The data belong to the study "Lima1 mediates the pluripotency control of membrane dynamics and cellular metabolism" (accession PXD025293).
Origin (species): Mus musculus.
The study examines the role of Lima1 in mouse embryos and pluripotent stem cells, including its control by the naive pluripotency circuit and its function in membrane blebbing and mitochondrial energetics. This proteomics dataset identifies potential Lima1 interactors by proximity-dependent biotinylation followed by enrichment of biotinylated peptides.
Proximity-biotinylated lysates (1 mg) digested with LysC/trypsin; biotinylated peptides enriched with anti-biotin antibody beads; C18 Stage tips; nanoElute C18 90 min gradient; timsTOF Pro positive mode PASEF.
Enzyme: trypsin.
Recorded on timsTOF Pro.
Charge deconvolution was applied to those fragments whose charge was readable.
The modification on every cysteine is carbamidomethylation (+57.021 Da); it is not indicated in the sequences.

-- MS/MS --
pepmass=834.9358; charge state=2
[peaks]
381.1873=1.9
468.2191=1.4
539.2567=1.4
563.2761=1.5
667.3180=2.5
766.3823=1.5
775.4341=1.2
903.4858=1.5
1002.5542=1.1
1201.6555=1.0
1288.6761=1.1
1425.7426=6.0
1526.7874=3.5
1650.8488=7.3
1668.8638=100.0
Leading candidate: AATHSAQVQLVSEATR
P(correct): 99%
Runners-up: none in contention
Modifications: none; Molecular formula: C69H117N23O25; Calculated mass: 1667.8591 Da; Share of listed intensity explained: 94%
Fragment annotation:
1668.8638: p
1425.7426: y_13
1526.7874: y_14
667.3180: b_7
381.1873: b_4
903.4858: y_8
766.3823: b_8
563.2761: y_5
468.2191: b_5
539.2567: b_6
775.4341: y_7
1288.6761: y_12
1002.5542: y_9
1201.6555: y_11